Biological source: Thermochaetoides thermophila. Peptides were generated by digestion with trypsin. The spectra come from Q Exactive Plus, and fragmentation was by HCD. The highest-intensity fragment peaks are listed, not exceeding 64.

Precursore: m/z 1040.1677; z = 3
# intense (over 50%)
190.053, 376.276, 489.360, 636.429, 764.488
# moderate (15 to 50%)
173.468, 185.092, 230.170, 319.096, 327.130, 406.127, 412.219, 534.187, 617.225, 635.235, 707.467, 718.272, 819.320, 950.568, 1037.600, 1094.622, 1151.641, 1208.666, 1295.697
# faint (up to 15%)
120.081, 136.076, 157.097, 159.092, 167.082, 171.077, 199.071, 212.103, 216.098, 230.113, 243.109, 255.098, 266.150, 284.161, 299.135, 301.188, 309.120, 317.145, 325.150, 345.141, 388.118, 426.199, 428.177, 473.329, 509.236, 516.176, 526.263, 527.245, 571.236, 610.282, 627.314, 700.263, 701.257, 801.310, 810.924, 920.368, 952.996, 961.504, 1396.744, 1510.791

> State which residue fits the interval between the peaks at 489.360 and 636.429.
A residue mass of 147.068, that of phenylalanine (F), matches the observed gap of 147.069.

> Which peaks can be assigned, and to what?
Imm-F: 120.081
int(PS-CO): 157.097
Imm-W: 159.092
int(PS-H2O): 167.082
int(PS): 185.092
b1: 190.053
int(QT-H2O): 212.103
int(SQ): 216.098
int(QT): 230.113
tag ion: 230.170
int(QN): 243.109
b2-CH4SO: 255.098
int(PSV-H2O): 266.150
int(PSV): 284.161
int(SQT-H2O): 299.135
int(SQT): 317.145
b2: 319.096
int(ESQ-H2O): 327.130
int(ESQ): 345.141
y1: 376.276
b3-H2O: 388.118
b3: 406.127
int(PSVQ): 412.219
y2: 489.360
b4-H2O: 516.176
int(PSVQN): 526.263
b4: 534.187
b5-CH4SO: 571.236
b5-H2O: 617.225
int(PSVQNT): 627.314
b5: 635.235
y3: 636.429
y4: 707.467
b6-H2O: 718.272
y5: 764.488
y14-H2O++: 810.924
b7-H2O: 819.320
b8-H2O: 920.368
y6: 950.568
y17-NH3++: 952.996
y17++: 961.504
y7: 1037.600
y8: 1094.622
y9: 1151.641
y10: 1208.666
y11: 1295.697
y12: 1396.744
y13: 1510.791

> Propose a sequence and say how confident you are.
(ac)-M(ox)ESQTTTTTSAPSVQNTSGGGSWGAFLK(tmt) (very high)

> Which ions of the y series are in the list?
y1, y2, y3, y4, y5, y6, y7, y8, y9, y10, y11, y12, y13 and y17.